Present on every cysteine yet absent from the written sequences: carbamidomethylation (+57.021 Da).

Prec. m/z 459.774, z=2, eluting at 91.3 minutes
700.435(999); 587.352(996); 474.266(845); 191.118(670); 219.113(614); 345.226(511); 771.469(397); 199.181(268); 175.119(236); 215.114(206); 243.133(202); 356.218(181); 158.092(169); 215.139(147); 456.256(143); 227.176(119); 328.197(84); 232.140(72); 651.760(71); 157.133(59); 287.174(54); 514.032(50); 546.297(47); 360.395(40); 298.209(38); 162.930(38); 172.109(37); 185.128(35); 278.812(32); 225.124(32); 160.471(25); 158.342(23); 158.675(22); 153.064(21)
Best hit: FALLEIGR, probability 0.99
Modifications: none
Formula: C43H71N11O11
Monoisotopic mass: 917.5335 Da
Intensity explained: 93%
Residues whose order the peaks leave open: none
Peak identities:
- 157.133: int(AL-CO)
- 158.092: y1-NH3
- 175.119: y1
- 185.128: int(AL)
- 191.118: a2
- 199.181: int(LL-CO)
- 215.114: y2-NH3
- 215.139: int(LE-CO)
- 219.113: b2
- 225.124: int(LE-H2O)
- 227.176: int(LL)
- 232.140: y2
- 243.133: int(LE)
- 328.197: y3-NH3
- 345.226: y3
- 356.218: int(LLE)
- 456.256: y4-H2O
- 474.266: y4
- 587.352: y5
- 700.435: y6
- 771.469: y7

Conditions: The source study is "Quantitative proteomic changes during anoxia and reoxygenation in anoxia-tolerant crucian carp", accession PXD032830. Tissue lysis, acetone precipitation, reduction and alkylation, trypsin digestion, ZipTip C18 cleanup; nano-LC on a 50 cm PepMap C18 column with a Q Exactive, data-dependent top-10 HCD, label-free quantification. Experimental condition: organism: Carassius carassius. The proteins were cleaved with trypsin. The instrument was Q Exactive.